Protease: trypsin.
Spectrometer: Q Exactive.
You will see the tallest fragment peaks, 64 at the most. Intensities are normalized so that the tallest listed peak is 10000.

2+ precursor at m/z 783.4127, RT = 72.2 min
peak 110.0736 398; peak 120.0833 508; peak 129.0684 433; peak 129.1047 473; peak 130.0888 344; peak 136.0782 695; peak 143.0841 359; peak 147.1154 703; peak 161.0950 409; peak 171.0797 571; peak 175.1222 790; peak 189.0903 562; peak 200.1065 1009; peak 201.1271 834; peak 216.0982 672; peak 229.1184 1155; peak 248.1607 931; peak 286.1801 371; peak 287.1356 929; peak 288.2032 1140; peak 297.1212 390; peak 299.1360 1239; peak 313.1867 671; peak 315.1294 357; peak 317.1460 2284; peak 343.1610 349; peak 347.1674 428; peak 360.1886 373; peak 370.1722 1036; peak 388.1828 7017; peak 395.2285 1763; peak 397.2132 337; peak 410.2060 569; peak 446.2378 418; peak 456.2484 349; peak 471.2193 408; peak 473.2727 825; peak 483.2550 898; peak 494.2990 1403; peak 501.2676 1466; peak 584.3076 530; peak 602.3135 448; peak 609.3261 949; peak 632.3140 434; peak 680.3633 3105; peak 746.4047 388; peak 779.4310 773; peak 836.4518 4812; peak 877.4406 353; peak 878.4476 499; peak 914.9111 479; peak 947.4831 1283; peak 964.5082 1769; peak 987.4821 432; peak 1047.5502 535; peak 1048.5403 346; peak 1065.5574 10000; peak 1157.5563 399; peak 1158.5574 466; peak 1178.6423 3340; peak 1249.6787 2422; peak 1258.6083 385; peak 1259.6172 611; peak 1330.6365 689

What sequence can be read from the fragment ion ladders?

Taking the precursor at m/z 783.4127 with its charge of 2+, we get a neutral mass of 1564.811 Da.

The y-ion series, read from the C-terminus, with a start of 19.018 (water plus a proton):
y1 147.1154: +128.0976 = K
y2 248.1607: +101.0453 = T
y3 395.2285: +147.0678 = F
y4 494.2990: +99.0705 = V
y5 609.3261: +115.0271 = D
y6 680.3633: +71.0372 = A
y7 779.4310: +99.0677 = V
y8 836.4518: +57.0208 = G
y9 964.5082: +128.0564 = Q
y10 1065.5574: +101.0492 = T
y11 1178.6423: +113.0849 = L/I
y12 1249.6787: +71.0364 = A
Final y -> MH+: 316.14 = a gap that may be C(+57.02) + R (this step gives no order)

Series: b; read from: N-terminus; start: a proton (1.007):
b ion 317.1460: +316.1387 = a gap that may be C(+57.02) + R (this step gives no order)
b ion 388.1828: +71.0368 = A
b ion 501.2676: +113.0848 = L/I
b ion 602.3135: +101.0459 = T

Partial sequence: [gap 316.1387]ALTQGVADVFTK. L stands for leucine or isoleucine, which have the same mass.

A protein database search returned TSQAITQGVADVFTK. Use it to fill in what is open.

TSQ weighs 316.138, for the gap of 316.1387.
Peptide mass: 1564.810 Da (calculated).

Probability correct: 0.99
Marked peaks: immonium F at 120.08, y1-NH3 at 130.09, y1 at 147.12, internal SQ at 216.10, y2 at 248.16, internal SQA at 287.14, b3-H2O at 299.14, internal QAI at 313.19, b3 at 317.15, internal GVAD at 343.16, a4 at 360.19, b4-H2O at 370.17, b4 at 388.18, y3 at 395.23, a5 at 473.27, b5-H2O at 483.26, y4 at 494.30, b5 at 501.27, b6-H2O at 584.31, b6 at 602.31, y5 at 609.33, y6 at 680.36, y7 at 779.43, y8 at 836.45, y9-NH3 at 947.48, y9 at 964.51, y10-H2O at 1047.55, y10-NH3 at 1048.54, y10 at 1065.56, y11 at 1178.64, y12 at 1249.68
Likely also present: IDSTTGDYYATSGHMLWVGDR/3 at m/z 782.35, with b2 at 229.12, y3 at 347.17, y4 at 446.24, y5 at 632.31, y10 at 1157.56, y11 at 1258.61